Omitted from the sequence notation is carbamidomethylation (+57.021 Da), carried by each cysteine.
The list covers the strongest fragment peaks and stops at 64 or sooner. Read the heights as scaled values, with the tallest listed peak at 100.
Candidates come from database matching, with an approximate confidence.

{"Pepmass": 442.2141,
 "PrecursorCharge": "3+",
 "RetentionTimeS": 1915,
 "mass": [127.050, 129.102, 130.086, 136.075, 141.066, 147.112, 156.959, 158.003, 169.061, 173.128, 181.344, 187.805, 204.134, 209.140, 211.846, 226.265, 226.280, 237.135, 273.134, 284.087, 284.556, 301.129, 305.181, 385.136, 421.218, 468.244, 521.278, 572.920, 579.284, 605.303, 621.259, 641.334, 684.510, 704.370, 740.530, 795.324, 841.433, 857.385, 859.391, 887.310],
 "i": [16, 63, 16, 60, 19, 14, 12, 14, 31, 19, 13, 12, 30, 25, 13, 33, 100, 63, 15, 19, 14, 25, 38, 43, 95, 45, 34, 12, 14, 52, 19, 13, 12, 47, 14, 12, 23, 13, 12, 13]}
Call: [-17.0265]-QGDTVHVHYTGK
Certainty: 99%
Mods: cyclisation to pyroglutamate on the N-terminus
Explained intensity: 69%
Backbone bonds with an ion: 10 of 11
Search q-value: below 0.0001
Precursor neutral mass: 1323.620 Da
Residues the ladder does not order: Q1-G2
Fragment annotation: 421.218 (y7++); 129.102 (y1-H2O+); 237.135 (internal VH); 136.075 (imm(Y)); 605.303 (y5+); 704.370 (y6+); 468.244 (y4+); 385.136 (b4+); 305.181 (y3+); 521.278 (y9++); 169.061 (b2+); 204.134 (y2+); 209.140 (internal VH-CO); 301.129 (internal HY); 841.433 (y7+); 284.087 (b3+); 621.259 (b6+); 141.066 (a2+); 130.086 (y1-NH3+); 273.134 (internal HY-CO); 147.112 (y1+); 857.385 (b8+)

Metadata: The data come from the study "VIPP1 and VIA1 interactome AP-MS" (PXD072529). Organisms in this study: Synechocystis sp. PCC 6803 and Chlamydomonas reinhardtii. Sample conditions: extract: co-immunoprecipitation eluate, in-gel trypsin digest. The protease here was trypsin. Fragmented using HCD.